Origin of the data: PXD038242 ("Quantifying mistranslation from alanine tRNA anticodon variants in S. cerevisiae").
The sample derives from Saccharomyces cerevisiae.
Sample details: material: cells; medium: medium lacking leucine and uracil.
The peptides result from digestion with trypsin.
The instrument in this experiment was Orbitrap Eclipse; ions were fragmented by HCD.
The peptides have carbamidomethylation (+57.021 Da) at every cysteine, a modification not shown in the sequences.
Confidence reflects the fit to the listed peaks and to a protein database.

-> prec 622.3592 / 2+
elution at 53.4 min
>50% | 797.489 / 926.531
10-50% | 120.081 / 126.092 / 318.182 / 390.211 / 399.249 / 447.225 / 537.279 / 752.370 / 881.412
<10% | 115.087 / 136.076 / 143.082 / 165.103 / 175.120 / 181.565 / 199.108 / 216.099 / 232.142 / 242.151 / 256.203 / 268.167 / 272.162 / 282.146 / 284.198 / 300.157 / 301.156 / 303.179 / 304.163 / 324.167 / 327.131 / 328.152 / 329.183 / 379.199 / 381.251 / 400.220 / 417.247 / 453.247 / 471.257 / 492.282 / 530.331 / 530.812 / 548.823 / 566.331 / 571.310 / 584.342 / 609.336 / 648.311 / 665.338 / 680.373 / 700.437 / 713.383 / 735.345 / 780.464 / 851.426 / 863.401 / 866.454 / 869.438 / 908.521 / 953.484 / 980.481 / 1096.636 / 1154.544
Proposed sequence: FK[Acetyl]EPK[Acetyl]LLER
Posterior probability: 90%
Modified residues: acetylation on K2 and acetylation on K5 | Precursor error: +5.3 ppm | Share of listed intensity explained: 65% | Taxon: Saccharomyces cerevisiae | Precursor neutral mass: 1242.704 Da | Residues the ladder does not order: none
Labelled peaks:
120.081  F immonium
126.092  K(ac)-NH3 immonium
175.120  y1
256.203  int. K[Acetyl]L-CO
268.167  int. PK[Acetyl]
272.162  int. K[Acetyl]E-CO
282.146  int. K[Acetyl]E-H2O
284.198  int. K[Acetyl]L
300.157  int. K[Acetyl]E
301.156  b2-NH3
304.163  y2
318.182  b2
381.251  int. PK[Acetyl]L
399.249  y6++
400.220  y3-NH3
417.247  y3
447.225  b3
530.331  y4
548.823  y8++
700.437  y5
780.464  y6-NH3
797.489  y6
908.521  y7-H2O
926.531  y7
1096.636  y8